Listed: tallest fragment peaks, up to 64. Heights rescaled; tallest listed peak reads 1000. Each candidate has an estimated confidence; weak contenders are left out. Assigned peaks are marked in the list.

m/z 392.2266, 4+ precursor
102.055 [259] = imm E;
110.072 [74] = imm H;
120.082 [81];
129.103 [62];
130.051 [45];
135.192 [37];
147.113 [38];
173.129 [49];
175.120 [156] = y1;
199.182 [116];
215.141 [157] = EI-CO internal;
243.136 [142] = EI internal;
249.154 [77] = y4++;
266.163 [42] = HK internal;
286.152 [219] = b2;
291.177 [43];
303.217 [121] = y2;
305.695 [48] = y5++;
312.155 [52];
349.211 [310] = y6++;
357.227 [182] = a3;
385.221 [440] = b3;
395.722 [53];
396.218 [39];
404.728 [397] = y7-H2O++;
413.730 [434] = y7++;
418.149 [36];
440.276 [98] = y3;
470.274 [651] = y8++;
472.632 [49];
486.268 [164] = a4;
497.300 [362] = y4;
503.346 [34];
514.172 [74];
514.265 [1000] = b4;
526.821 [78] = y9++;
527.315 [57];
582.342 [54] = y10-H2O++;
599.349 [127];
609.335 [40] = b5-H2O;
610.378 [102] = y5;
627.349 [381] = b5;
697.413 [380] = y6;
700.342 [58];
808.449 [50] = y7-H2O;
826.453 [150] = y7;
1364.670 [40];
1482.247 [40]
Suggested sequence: REVEILESLGHKR - very strong, 99%
Elemental formula: C67H116N22O21; Precursor error: +5.6 ppm; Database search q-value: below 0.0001; From protein: [FeFe] hydrogenase H-cluster radical SAM maturase HydG (C3Y92_05405, A0A4P6HZ97); Residues: 124-136; Order not shown by the fragments: R1-E2

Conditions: Sample details: material: cells; genotype: wild type; treatment: electron donor: methanol; dose: 20 mM; medium: sulfate basal medium with cobalt and vitamin B12; time: mid-exponential phase. The proteins were cleaved with trypsin. Mass spectrometer Orbitrap Exploris 480, fragmentation HCD.